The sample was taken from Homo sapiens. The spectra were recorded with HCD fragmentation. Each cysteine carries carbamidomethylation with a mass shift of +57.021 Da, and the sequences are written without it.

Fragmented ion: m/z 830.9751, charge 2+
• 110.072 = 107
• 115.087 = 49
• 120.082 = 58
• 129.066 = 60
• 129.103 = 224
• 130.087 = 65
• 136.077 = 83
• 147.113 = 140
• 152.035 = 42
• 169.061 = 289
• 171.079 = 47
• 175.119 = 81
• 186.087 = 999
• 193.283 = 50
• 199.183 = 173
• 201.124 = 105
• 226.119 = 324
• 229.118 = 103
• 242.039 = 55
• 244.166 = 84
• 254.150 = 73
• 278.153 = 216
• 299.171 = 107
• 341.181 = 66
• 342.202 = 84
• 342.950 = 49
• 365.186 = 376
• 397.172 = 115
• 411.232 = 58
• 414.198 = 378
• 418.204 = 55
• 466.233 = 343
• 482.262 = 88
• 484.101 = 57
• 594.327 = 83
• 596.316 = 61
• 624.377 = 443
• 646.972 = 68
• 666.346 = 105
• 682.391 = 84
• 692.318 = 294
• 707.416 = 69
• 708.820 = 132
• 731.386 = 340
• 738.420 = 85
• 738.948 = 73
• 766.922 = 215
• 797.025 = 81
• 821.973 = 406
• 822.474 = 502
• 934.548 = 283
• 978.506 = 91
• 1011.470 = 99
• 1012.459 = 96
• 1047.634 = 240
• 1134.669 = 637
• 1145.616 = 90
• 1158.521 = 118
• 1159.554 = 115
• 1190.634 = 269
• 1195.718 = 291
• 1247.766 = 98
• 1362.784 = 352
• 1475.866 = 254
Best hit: GQLDISIARLKTSMK
Posterior probability: 0.99
Elemental formula: C71H129N21O22S
Precursor error: +0.9 ppm
Organism: Homo sapiens
Neutral mass: 1659.936 Da
Stretches of unproven order: G1-Q2, A8-R9
Fragment ions: 129.103 -> y1-H2O | 130.087 -> y1-NH3 | 147.113 -> y1 | 169.061 -> b2-NH3 | 186.087 -> b2 | 201.124 -> internal-IS | 229.118 -> internal-LD | 278.153 -> y2 | 299.171 -> b3 | 342.202 -> internal-LDI | 365.186 -> y3 | 397.172 -> b4-NH3 | 414.198 -> b4 | 466.233 -> y4 | 594.327 -> y5 | 624.377 -> y11^2 | 707.416 -> y6 | 821.973 -> prec-H2O^2 | 822.474 -> prec-H2O^2 iso1 | 934.548 -> y8 | 1047.634 -> y9 | 1134.669 -> y10 | 1195.718 -> b11 | 1362.784 -> y12 | 1475.866 -> y13